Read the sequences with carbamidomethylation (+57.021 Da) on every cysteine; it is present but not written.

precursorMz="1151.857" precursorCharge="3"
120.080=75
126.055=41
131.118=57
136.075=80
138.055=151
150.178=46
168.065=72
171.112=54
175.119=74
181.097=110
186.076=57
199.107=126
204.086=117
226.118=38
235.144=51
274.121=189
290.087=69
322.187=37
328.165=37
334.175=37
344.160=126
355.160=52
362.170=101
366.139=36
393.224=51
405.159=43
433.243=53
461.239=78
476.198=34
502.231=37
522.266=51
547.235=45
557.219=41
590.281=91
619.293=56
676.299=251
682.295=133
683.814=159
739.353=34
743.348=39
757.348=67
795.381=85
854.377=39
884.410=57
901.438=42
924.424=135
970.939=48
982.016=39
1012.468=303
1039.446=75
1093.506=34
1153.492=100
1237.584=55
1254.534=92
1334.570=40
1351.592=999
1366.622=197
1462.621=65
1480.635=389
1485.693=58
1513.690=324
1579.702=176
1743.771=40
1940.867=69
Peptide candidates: {"LCMAALSHQPQEFPTYVEPTNDEICEAFR": "firm"}
Formula: C150H225N39O49S3; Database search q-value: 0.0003; From protein: Vitamin D-binding protein (Gc, P21614); Position in protein: 121-149; Order taken from the database: L1-C2, L6-H8, P10-Q11, P14-Y16
Annotated peaks: 1351.592 is y11 | 1480.635 is y12 | 1513.690 is b13 | 1012.468 is b9 | 676.299 is y11(2+) | 1366.622 is b12 | 274.121 is b2 | 1579.702 is y13 | 683.814 is b12(2+) | 924.424 is y7 | 682.295 is y5 | 199.107 is int PT | 344.160 is int PTY-H2O | 181.097 is int PT-H2O | 362.170 is int PTY | 1153.492 is y9 | 1254.534 is y10 | 590.281 is int PTYVE | 795.381 is y6 | 136.075 is immonium Y | 461.239 is int PTYV | 1039.446 is y8 | 120.080 is immonium F | 175.119 is y1 | 1940.867 is y16 | 757.348 is b13(2+) | 1462.621 is y12-H2O | 1485.693 is a13 | 884.410 is b8 | 619.293 is b11(2+) | 1237.584 is b11 | 171.112 is int PT-CO | 355.160 is int PQE | 522.266 is y4 | 393.224 is y3 | 970.939 is y16(2+) | 547.235 is b5 | 405.159 is b3 | 557.219 is int PTNDE | 1334.570 is y11-NH3 | 226.118 is int QP | 502.231 is int PQEF | 322.187 is y2 | 476.198 is b4

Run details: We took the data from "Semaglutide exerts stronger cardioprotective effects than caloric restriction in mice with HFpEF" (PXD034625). The specimen is from Mus musculus. Sample conditions: material: blood plasma. Protein digestion was performed with trypsin. Fragmentation technique: HCD.